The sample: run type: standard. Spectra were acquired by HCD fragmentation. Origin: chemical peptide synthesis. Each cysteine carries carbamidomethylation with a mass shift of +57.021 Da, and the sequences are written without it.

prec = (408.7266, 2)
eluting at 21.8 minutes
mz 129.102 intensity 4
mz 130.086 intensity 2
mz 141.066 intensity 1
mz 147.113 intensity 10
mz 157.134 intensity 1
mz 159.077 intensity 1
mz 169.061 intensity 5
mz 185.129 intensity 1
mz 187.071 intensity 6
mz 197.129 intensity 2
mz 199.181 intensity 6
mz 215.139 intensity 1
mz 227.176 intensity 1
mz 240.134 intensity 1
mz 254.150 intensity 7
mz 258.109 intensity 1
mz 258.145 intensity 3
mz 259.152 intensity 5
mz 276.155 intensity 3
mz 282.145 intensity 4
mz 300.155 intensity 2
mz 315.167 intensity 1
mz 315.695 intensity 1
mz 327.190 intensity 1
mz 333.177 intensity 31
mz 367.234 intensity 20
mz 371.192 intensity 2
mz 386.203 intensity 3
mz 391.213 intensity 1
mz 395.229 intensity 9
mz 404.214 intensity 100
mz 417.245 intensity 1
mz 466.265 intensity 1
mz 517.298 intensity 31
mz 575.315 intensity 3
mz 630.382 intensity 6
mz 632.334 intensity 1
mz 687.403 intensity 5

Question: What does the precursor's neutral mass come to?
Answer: By the relation M = (m/z − 1.00728) × 2, M is 815.439 Da.

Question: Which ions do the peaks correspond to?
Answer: y(1) 147.113, y(2) 276.155, y(3) 333.177, y(4) 404.214, y(5) 517.298, y(5)^2 259.152, y(6) 630.382, y(6)^2 315.695, y(7) 687.403, b(2) 187.071, b(3) 300.155, y(1)-H2O 129.102, y(1)-NH3 130.086, y(2)-H2O 258.145, y(3)-H2O 315.167, y(4)-H2O 386.203, b(2)-H2O 169.061, b(3)-H2O 282.145, b(4)-H2O 395.229, b(5)-H2O 466.265, a(2) 159.077, internal IA-CO 157.134, internal IA 185.129, internal LI-CO 199.181, internal LI 227.176, internal AGE 258.109, internal IAGE 371.192

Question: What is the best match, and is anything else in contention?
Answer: EGLIAGEK (confident, 99%)

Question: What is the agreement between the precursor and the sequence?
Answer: That is an error of -0.3 ppm, since the calculated m/z is 408.7267.

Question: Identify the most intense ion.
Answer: That peak, m/z 404.214, is y(4): the last 4 residues (AGEK), charge 1+.